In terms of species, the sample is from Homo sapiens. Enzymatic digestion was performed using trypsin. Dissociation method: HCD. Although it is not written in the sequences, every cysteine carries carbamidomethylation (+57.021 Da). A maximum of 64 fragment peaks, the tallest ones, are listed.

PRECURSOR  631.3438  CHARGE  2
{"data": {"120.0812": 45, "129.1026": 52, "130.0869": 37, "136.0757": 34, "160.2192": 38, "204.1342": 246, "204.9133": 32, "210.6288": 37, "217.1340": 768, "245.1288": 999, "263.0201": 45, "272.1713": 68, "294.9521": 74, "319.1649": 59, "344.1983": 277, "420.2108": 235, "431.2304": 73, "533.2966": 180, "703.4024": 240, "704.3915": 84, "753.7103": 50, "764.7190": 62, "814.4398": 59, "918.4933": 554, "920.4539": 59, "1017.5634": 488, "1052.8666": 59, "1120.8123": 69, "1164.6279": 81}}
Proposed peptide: PFVSQAVITDGK
Estimated confidence: secure
Molecular formula: C57H92N14O18
Mass error: +1.3 ppm
Matched intensity: 86%
Residues the ladder does not order: A6-V7, G11-K12
Fragment ions: 120.0812 [immonium F]; 129.1026 [y1-H2O]; 130.0869 [y1-NH3]; 204.1342 [y2]; 217.1340 [a2]; 245.1288 [b2]; 319.1649 [y3]; 344.1983 [b3]; 420.2108 [y4]; 431.2304 [b4]; 533.2966 [y5]; 703.4024 [y7]; 814.4398 [y8-NH3]; 918.4933 [y9]; 1017.5634 [y10]; 1164.6279 [y11]